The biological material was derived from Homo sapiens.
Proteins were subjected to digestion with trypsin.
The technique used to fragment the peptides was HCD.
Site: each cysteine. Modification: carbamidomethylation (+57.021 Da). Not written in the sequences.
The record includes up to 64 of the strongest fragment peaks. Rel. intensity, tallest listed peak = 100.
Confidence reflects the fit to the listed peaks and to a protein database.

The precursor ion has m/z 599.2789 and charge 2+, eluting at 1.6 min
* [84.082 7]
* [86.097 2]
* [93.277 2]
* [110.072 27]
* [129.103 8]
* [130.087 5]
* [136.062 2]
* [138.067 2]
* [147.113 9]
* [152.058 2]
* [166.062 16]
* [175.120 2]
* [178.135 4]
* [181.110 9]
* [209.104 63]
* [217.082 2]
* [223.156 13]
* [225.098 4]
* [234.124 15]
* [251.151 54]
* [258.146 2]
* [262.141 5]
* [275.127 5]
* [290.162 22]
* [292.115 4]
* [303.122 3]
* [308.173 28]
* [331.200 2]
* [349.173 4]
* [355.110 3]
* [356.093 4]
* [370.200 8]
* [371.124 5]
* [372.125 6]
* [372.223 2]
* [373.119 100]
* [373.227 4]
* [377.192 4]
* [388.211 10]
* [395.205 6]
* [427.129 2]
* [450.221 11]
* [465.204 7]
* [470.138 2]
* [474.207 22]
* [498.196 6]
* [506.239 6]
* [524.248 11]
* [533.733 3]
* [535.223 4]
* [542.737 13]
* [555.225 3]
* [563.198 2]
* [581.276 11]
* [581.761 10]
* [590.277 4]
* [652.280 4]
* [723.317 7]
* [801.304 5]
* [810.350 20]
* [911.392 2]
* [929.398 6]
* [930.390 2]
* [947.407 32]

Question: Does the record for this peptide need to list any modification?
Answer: No modification to report.

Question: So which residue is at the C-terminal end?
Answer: That is lysine (K).

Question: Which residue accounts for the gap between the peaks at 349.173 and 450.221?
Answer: Observed 101.048, residue mass 101.048, matched to threonine (T).

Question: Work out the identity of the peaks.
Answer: immonium K-17 (84.082), immonium L/I (86.097), immonium H (110.072), y_1-18 (129.103), y_1-17 (130.087), y_1 (147.113), int DT (217.082), a_2 (223.156), int HS (225.098), b_2 (251.151), y_2 (262.141), int HH (275.127), y_3 (349.173), b_3-18 (370.200), b_3 (388.211), y_4 (450.221), y_9-18^2 (465.204), y_9^2 (474.207), y_10-18^2 (533.733), y_10^2 (542.737), parent-18^2 (590.277), y_6 (652.280), y_7 (723.317), y_8 (810.350), y_9-18 (929.398), y_9-17 (930.390), y_9 (947.407)

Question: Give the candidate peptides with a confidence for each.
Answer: LHHSASDTSDK (99%)

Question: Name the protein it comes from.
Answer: Rho GTPase-activating protein 15 (ARHGAP15, Q53QZ3), residues 238 to 248.